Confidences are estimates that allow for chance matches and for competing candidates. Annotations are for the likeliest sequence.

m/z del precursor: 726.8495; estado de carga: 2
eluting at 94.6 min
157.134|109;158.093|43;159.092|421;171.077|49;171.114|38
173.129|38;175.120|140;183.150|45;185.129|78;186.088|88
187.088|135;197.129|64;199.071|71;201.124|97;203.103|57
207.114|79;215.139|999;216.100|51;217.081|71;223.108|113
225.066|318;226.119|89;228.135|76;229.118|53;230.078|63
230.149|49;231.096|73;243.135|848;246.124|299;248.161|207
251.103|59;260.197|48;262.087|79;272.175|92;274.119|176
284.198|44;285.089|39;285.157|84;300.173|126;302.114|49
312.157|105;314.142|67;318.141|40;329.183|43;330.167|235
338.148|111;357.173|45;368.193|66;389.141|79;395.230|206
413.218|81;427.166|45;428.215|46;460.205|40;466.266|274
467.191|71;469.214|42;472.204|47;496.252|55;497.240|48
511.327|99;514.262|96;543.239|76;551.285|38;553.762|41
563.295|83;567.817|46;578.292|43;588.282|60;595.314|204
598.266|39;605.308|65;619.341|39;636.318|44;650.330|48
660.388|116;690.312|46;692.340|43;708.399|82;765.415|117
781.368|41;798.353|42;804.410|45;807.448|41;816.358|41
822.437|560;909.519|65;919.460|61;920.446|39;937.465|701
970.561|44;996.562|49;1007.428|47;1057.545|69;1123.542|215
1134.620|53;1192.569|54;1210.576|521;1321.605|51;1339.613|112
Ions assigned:
m/z 248.161: y(2)
m/z 395.230: y(3)
m/z 466.266: y(4)
m/z 595.314: y(5)
m/z 708.399: y(6)
m/z 765.415: y(7)
m/z 822.437: y(8)
m/z 937.465: y(9)
m/z 1123.542: y(10)
m/z 1210.576: y(11)
m/z 1339.613: y(12)
m/z 243.135: b(2)
m/z 330.167: b(3)
m/z 230.149: y(2)-H2O
m/z 919.460: y(9)-H2O
m/z 920.446: y(9)-NH3
m/z 553.762: y(10)-NH3++
m/z 1192.569: y(11)-H2O
m/z 1321.605: y(12)-H2O
m/z 312.157: b(3)-H2O
m/z 215.139: a(2)
m/z 171.114: GL internal
m/z 199.071: ES-H2O internal
m/z 217.081: ES internal
m/z 228.135: GGL internal
m/z 230.078: DGG internal
m/z 246.124: SW-CO internal
m/z 274.119: SW internal
m/z 302.114: WD internal
m/z 159.092: W immonium
Ranked matches:
* IESWDGGLEAFTK	probable
Mods: none; Precursor error: -6.1 ppm; Intensity explained: 59%; Bond coverage: 11 of 12; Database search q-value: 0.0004; From protein: 1,4-alpha-glucan branching enzyme (A0A8R2GAR6); Protein positions: 49-61; Organism: Bombyx mori; Precursor neutral mass: 1451.684 Da; Stretches of unproven order: T12-K13

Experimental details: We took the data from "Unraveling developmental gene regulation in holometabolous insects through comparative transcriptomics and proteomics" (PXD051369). The sample material stems from Bombyx mori. The sample: material: whole animal; time: egg, freshly laid (white); stage: egg. The digest was prepared with trypsin. Acquisition details: instrument Orbitrap Exploris 480, fragmentation HCD.